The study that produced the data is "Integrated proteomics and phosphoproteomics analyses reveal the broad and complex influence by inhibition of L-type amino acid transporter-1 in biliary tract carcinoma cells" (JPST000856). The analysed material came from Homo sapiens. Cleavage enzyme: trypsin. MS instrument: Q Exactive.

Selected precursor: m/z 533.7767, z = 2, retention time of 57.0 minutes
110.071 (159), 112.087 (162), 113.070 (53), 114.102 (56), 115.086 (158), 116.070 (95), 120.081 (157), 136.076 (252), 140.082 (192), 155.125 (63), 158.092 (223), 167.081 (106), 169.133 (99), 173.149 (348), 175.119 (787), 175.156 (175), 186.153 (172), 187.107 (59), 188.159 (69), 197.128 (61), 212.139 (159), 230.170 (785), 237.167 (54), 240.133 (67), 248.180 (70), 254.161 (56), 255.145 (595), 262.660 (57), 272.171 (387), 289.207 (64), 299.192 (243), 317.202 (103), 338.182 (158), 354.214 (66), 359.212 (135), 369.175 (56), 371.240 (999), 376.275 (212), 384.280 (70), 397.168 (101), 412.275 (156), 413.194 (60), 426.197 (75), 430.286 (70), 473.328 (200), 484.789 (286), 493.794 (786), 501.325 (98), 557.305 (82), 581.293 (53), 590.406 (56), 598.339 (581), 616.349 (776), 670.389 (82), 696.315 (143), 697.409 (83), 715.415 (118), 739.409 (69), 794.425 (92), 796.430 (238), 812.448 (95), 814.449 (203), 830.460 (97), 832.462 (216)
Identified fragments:
112.087	imm. R-NH3
158.092	y1-NH3
175.119	y1
230.170	intact tag
254.161	y2-H2O
255.145	y2-NH3
272.171	y2
354.214	y3-NH3
369.175	a1
371.240	y3
397.168	b1
412.275	b2-H3PO4
484.789	p-H3PO4++
557.305	y5
581.293	b3
598.339	b4-H3PO4
670.389	y6
696.315	b4
697.409	b5-H3PO4
Proposed peptide: (+229.16)-S(+79.97)LADVPR (0.99)
Chemical formula: C40[13C]4H77N11[15N]O16P
Error: -3.2 ppm
Taxon: Homo sapiens
Order taken from the database: none